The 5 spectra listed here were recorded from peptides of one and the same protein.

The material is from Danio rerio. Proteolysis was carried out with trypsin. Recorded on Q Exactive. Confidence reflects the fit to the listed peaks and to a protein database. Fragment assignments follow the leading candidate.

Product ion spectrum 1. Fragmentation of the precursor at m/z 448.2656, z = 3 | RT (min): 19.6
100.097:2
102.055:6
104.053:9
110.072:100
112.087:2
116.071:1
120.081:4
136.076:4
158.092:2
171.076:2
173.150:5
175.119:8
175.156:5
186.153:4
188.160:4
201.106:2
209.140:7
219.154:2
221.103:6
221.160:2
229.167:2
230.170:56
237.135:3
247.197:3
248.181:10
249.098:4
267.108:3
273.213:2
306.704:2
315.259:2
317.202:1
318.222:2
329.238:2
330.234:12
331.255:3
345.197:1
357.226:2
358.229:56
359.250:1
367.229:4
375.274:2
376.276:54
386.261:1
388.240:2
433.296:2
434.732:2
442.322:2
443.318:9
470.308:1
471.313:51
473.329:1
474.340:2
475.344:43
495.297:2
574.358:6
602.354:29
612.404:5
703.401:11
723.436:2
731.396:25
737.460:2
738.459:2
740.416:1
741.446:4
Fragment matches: 376.28 is y1 | 475.34 is y2 | 612.40 is y3 | 306.70 is y3^2 | 741.45 is y4 | 358.23 is b1 | 471.31 is b2 | 602.35 is b3 | 731.40 is b4 | 434.73 is b5^2 | 359.25 is y1-17 | 723.44 is y4-18 | 330.23 is a1 | 443.32 is a2 | 574.36 is a3 | 703.40 is a4 | 209.14 is HV-28 internal | 237.14 is HV internal | 249.10 is EH-18 internal | 267.11 is EH internal | 102.06 is imm. E | 104.05 is imm. M | 110.07 is imm. H | 230.17 is intact tag
Top hit: [TMT6plex]-QLMEHVK[TMT6plex] (prob. 99%)

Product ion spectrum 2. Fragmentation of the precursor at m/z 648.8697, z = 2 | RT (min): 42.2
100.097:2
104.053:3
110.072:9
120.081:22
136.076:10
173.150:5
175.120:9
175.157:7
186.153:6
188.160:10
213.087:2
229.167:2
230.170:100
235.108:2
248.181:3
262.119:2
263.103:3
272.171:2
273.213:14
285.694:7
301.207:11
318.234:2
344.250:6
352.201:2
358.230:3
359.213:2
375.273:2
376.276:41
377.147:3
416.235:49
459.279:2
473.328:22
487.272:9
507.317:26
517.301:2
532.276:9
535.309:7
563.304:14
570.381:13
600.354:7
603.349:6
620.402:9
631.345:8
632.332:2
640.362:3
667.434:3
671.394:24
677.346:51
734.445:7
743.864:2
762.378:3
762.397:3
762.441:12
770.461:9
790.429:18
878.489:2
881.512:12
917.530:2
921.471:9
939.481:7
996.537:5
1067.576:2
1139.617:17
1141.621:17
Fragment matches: 376.28 is y1 | 507.32 is y2 | 620.40 is y3 | 734.45 is y4 | 881.51 is y5 | 996.54 is y6 | 301.21 is b1 | 416.24 is b2 | 563.30 is b3 | 677.35 is b4 | 790.43 is b5 | 921.47 is b6 | 359.21 is y4-17^2 | 273.21 is a1 | 535.31 is a3 | 640.36 is precursor-17^2 | 235.11 is DF-28 internal | 262.12 is FN internal | 263.10 is DF internal | 377.15 is DFN internal | 104.05 is imm. M | 120.08 is imm. F | 230.17 is intact tag
Top hit: [TMT6plex]-ADFNIMK[TMT6plex] (prob. 99%)

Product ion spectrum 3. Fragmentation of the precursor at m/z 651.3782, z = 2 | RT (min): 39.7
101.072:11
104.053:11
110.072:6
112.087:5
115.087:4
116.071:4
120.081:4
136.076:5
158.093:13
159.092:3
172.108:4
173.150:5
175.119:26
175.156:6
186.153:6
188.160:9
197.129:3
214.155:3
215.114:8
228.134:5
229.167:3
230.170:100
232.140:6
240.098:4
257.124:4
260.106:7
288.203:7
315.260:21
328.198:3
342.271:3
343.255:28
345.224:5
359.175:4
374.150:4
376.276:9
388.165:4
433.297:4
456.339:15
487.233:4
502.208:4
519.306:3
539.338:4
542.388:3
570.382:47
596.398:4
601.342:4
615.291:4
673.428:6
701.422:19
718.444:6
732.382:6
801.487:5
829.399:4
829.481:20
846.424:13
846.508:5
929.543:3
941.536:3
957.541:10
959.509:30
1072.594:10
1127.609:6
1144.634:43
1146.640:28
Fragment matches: 175.12 is y1 | 232.14 is y2 | 345.22 is y3 | 601.34 is y5 | 732.38 is y6 | 846.42 is y7 | 959.51 is y8 | 343.26 is b1 | 456.34 is b2 | 570.38 is b3 | 701.42 is b4 | 829.48 is b5 | 957.54 is b6 | 158.09 is y1-17 | 215.11 is y2-17 | 328.20 is y3-17 | 829.40 is y7-17 | 315.26 is a1 | 542.39 is a3 | 673.43 is a4 | 801.49 is a5 | 929.54 is a6 | 228.13 is LN internal | 257.12 is QQ internal | 260.11 is MQ internal | 359.18 is LNM internal | 374.15 is NMQ internal | 388.17 is MQQ internal | 487.23 is LNMQ internal | 502.21 is NMQQ internal | 101.07 is imm. Q | 104.05 is imm. M | 112.09 is imm. R-17 | 230.17 is intact tag
Top hit: [TMT6plex]-ILNMQQIGR (prob. 99%)

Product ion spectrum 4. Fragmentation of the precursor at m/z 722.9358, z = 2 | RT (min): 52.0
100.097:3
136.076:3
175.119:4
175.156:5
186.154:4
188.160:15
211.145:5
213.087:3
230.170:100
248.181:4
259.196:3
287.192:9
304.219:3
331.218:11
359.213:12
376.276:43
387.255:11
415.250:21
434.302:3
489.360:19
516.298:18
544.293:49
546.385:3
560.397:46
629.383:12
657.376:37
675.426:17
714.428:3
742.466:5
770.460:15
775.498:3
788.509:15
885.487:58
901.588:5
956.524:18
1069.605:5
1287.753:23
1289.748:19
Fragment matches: 376.28 is y1 | 489.36 is y2 | 560.40 is y3 | 675.43 is y4 | 788.51 is y5 | 901.59 is y6 | 287.19 is b1 | 415.25 is b2 | 544.29 is b3 | 657.38 is b4 | 770.46 is b5 | 885.49 is b6 | 956.52 is b7 | 1069.61 is b8 | 259.20 is a1 | 387.26 is a2 | 516.30 is a3 | 629.38 is a4 | 742.47 is a5 | 714.43 is precursor-17^2 | 230.17 is intact tag
Top hit: [TMT6plex]-GQEIIDALK[TMT6plex] (prob. 99%)

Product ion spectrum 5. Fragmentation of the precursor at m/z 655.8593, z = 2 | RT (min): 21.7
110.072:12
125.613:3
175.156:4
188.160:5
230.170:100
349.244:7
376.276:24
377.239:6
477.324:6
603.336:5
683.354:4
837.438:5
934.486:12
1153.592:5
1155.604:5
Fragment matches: 376.28 is y1 | 477.32 is y2 | 837.44 is y5 | 934.49 is y6 | 377.24 is b1 | 603.34 is b3 | 349.24 is a1 | 230.17 is intact tag
Top hit: [TMT6plex]-FPEAC[Carbamidomethyl]TK[TMT6plex] (prob. 99%)

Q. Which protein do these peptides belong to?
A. Piwi-like protein 1 (piwil1, Q8UVX0).

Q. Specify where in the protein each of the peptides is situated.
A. QLMEHVK (93-99), ILNMQQIGR (220-228), FPEACTK (293-299), ADFNIMK (395-401), GQEIIDALK (665-673).

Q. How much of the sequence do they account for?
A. 5% (39 of 858 residues).